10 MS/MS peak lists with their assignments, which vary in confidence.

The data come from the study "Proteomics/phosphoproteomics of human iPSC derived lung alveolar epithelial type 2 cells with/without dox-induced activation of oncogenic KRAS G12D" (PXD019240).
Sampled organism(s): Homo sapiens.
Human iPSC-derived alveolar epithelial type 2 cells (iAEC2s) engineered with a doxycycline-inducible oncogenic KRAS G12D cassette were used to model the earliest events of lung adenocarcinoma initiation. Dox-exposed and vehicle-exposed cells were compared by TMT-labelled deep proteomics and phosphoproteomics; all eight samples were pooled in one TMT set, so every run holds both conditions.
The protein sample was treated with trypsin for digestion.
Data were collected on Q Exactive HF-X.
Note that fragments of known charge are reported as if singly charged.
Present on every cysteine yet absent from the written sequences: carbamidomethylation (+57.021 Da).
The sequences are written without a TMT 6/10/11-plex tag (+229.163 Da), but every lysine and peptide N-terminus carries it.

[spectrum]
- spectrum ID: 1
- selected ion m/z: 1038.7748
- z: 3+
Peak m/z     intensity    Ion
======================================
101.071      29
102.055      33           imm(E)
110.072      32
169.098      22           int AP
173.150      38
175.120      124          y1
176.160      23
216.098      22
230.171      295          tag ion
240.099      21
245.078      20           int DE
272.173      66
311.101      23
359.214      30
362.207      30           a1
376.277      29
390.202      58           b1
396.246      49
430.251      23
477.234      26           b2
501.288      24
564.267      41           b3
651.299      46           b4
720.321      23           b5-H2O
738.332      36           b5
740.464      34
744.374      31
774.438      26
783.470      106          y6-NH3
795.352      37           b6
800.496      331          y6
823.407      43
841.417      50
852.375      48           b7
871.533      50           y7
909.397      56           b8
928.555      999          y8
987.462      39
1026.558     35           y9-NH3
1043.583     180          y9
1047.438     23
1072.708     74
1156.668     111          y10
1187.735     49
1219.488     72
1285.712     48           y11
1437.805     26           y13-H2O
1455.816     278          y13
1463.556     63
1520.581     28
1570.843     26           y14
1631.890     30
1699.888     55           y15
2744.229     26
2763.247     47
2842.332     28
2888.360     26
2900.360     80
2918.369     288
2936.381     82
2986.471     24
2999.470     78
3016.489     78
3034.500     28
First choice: CSSSSGGGS[+79.9663]S[+79.9663]GDEDGLELDGAPGGGKR - 0.99
Source protein: Protein RCC2 (RCC2, Q9P258); Taxon: Homo sapiens

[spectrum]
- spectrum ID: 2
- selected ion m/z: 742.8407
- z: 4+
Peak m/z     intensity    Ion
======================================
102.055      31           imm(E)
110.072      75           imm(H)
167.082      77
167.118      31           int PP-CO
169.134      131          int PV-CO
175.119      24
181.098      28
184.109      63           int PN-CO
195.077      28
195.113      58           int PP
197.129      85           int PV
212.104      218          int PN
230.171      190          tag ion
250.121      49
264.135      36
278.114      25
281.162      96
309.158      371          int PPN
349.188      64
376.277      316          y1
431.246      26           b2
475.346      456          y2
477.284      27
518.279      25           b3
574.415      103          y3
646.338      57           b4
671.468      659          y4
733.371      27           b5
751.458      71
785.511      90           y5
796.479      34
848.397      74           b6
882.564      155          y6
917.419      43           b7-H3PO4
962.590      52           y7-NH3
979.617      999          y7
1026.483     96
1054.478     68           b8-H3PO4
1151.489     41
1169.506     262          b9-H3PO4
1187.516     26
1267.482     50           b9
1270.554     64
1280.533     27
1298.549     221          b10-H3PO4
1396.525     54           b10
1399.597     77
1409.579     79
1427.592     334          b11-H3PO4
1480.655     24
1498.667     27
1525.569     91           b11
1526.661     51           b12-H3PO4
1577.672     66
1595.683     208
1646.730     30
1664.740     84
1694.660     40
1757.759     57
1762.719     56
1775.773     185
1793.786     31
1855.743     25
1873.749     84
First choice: SNSQSDS[+79.9663]HDEEVS[+79.9663]PTPPNPVVK - 0.85; alternatively SNSQSDS[+79.9663]HDEEVSPT[+79.9663]PPNPVVK - 0.15
Too few site-determining ions to place the modification firmly.
Source protein: cAMP-dependent protein kinase type I-beta regulatory subunit (PRKAR1B, P31321); Taxon: Homo sapiens

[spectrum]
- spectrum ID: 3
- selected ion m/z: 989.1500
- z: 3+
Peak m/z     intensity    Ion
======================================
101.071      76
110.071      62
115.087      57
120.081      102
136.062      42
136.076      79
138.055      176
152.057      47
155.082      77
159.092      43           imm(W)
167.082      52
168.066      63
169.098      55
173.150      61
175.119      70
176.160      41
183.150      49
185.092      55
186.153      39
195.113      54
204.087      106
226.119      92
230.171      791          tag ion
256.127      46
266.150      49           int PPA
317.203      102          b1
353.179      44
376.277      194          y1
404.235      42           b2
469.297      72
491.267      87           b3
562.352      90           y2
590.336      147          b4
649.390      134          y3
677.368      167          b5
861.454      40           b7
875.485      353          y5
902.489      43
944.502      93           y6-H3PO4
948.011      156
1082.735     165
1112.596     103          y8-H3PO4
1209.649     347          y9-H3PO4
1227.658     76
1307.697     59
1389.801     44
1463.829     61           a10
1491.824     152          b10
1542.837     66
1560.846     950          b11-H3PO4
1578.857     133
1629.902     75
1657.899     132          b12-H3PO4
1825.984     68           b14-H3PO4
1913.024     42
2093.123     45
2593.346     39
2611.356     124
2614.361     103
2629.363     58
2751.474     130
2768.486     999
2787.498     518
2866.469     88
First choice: SSSVSPSSWKS[+79.9663]PPAS[+79.9663]PESWK - 0.98
Source protein: Chromosome alignment-maintaining phosphoprotein 1 (CHAMP1, Q96JM3); Taxon: Homo sapiens

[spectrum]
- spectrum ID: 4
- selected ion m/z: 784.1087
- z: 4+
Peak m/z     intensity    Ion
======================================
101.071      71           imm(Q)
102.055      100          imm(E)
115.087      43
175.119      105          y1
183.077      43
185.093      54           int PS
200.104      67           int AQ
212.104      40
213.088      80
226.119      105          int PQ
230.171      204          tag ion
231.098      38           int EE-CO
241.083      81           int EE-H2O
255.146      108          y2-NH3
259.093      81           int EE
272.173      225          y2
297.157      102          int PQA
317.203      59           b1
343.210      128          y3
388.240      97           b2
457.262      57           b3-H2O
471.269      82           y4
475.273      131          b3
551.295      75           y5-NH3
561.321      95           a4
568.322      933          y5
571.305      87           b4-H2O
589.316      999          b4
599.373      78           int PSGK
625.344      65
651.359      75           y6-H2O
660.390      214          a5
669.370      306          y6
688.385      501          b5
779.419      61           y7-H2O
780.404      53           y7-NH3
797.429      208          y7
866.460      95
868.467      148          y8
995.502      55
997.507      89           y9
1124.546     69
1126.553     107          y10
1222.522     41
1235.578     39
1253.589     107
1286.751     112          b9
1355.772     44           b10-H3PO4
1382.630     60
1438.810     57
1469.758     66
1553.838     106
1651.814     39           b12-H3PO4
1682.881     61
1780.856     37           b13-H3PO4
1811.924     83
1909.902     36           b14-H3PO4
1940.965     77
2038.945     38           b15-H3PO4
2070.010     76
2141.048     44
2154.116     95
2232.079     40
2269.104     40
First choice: SASNVPSGKS[+79.9663]T[+79.9663]DEEEEAQTPQAPR - 0.90; alternatively SASNVPS[+79.9663]GKST[+79.9663]DEEEEAQTPQAPR - 0.05
Too few site-determining ions to place the modification firmly.
Source protein: REST corepressor 3 (RCOR3, Q9P2K3); Taxon: Homo sapiens

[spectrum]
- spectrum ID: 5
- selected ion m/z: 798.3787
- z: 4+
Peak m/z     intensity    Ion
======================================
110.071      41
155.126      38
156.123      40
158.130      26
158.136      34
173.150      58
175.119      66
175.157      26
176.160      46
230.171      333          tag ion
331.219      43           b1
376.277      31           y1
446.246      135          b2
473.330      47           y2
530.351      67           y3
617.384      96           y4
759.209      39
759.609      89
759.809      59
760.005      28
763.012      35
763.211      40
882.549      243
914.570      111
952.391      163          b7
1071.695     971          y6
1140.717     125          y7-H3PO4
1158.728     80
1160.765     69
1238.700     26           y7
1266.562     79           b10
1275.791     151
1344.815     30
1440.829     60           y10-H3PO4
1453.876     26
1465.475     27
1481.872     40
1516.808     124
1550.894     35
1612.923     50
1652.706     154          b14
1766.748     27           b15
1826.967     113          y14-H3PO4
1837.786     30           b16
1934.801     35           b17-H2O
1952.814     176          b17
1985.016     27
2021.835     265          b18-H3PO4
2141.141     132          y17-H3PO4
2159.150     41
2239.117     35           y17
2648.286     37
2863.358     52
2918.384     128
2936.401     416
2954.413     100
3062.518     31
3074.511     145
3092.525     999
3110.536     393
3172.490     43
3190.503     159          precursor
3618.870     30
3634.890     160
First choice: TDCSSGDASRPSSDNADS[+79.9663]PKSGPK - 0.99
Source protein: Rho guanine nucleotide exchange factor 12 (ARHGEF12, Q9NZN5); Taxon: Homo sapiens

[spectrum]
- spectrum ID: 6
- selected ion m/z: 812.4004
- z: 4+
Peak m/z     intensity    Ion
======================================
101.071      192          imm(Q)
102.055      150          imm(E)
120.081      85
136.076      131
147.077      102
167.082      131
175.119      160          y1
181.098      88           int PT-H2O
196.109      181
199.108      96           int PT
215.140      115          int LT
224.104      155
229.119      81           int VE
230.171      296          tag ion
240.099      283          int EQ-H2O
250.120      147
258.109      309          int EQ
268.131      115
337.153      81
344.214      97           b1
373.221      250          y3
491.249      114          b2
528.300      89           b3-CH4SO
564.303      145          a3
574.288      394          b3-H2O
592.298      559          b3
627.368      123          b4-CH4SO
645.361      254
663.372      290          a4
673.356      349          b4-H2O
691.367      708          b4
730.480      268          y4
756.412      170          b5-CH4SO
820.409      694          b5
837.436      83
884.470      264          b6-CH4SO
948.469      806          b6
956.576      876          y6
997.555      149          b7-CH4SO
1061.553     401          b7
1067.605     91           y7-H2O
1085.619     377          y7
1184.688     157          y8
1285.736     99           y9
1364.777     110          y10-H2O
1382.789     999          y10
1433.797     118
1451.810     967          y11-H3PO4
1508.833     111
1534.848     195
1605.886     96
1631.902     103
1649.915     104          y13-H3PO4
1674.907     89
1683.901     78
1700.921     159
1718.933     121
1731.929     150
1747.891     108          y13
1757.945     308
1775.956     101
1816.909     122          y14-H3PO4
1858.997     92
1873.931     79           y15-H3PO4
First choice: NM[+15.9949]TVEQLLTGS[+79.9663]PTS[+79.9663]PTVEPEKPTR - 0.90
Source protein: (E3-independent) E2 ubiquitin-conjugating enzyme (UBE2O, Q9C0C9); Taxon: Homo sapiens

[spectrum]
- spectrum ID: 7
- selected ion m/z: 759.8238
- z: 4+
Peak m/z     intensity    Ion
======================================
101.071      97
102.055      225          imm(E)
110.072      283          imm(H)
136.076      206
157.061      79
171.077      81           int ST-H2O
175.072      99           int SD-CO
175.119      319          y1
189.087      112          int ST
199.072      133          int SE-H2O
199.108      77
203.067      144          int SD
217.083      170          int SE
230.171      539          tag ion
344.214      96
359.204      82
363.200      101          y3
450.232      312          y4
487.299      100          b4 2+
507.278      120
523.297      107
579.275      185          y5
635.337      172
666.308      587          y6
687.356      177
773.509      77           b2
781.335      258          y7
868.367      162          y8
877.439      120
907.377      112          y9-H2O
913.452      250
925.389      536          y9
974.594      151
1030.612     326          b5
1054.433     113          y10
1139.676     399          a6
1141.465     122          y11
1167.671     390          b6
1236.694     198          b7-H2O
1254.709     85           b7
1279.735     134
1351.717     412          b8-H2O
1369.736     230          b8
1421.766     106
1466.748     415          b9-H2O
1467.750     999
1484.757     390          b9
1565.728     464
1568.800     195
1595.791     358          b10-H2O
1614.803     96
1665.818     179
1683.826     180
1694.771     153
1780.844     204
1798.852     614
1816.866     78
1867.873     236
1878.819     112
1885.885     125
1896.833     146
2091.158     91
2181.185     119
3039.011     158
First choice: WKAEGHSDDES[+79.9663]DSEGSDSESTSR - 0.85; alternatively WKAEGHS[+79.9663]DDESDSEGSDSESTSR - 0.10
Too few site-determining ions to place the modification firmly.
Source protein: Serine/threonine-protein kinase 26 (STK26, Q9P289); Taxon: Homo sapiens

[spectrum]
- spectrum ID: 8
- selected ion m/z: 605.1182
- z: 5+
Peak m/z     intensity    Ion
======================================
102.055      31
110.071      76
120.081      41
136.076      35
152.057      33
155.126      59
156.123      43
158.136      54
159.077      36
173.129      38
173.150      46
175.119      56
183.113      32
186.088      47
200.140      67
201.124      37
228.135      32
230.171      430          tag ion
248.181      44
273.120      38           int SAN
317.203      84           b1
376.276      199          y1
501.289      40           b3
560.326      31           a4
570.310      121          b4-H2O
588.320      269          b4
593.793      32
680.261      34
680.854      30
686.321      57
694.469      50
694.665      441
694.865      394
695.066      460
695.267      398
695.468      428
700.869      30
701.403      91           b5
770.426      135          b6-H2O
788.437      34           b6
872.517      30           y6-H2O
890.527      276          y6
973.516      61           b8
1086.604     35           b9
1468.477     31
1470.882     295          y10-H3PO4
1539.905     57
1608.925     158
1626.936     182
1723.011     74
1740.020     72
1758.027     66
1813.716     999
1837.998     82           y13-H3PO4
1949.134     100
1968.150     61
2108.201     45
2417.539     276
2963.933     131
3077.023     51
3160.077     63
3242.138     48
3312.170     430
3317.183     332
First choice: SPSSLSANIISS[+79.9663]PKGS[+79.9663]PSSSRK - 0.65; alternatively SPSSLSANIIS[+79.9663]SPKGS[+79.9663]PSSSRK - 0.20
Too few site-determining ions to place the modification firmly.
Source protein: Ubiquitin carboxyl-terminal hydrolase 32 (USP32, Q8NFA0); Taxon: Homo sapiens

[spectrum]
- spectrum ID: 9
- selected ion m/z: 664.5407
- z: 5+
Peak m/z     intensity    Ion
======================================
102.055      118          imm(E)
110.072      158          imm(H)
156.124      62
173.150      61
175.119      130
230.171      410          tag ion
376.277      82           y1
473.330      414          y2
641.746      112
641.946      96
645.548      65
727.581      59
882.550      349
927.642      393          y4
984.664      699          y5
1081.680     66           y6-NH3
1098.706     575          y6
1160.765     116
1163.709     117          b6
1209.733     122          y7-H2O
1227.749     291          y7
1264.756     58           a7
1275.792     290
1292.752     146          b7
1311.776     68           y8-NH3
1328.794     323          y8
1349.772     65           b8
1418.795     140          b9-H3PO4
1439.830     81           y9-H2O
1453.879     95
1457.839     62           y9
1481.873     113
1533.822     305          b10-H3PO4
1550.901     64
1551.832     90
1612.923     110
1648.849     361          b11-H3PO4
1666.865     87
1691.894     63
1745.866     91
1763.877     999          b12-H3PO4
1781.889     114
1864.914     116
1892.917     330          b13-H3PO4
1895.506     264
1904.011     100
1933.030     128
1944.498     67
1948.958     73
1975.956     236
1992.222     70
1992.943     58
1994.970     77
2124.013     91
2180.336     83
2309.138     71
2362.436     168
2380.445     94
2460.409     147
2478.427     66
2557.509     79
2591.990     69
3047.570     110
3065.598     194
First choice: RHPKGEEGS[+79.9663]DDDETENGPKPK - 0.60; alternatively RHPKGEEGSDDDET[+79.9663]ENGPKPK - 0.40
Too few site-determining ions to place the modification firmly.
Source protein: RNA polymerase-associated protein CTR9 homolog (CTR9, Q6PD62); Taxon: Homo sapiens

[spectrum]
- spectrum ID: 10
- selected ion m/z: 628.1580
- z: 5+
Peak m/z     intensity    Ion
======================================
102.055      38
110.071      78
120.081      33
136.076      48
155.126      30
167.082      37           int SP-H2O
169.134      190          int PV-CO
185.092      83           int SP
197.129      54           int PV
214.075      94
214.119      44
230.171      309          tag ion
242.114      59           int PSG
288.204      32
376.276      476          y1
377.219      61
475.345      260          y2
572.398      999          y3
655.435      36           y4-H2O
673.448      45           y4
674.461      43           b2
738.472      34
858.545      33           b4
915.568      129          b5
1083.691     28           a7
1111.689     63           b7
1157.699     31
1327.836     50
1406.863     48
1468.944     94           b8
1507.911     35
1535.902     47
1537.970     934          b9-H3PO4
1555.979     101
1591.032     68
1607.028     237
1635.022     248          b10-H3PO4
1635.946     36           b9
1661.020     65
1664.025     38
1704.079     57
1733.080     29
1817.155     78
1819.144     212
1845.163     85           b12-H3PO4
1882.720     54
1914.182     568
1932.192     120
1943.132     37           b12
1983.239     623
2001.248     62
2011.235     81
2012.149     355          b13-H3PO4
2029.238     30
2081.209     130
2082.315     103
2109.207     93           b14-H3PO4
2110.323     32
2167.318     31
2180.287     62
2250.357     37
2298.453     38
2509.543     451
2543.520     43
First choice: KSPSGPVKS[+79.9663]PPLS[+79.9663]PVGTTPVK - 0.45; alternatively KSPSGPVKS[+79.9663]PPLSPVGT[+79.9663]TPVK - 0.35; alternatively KSPSGPVKSPPLS[+79.9663]PVGT[+79.9663]TPVK - 0.10
Too few site-determining ions to place the modification firmly.
Source protein: Ashwin (C2orf49, Q9BVC5); Taxon: Homo sapiens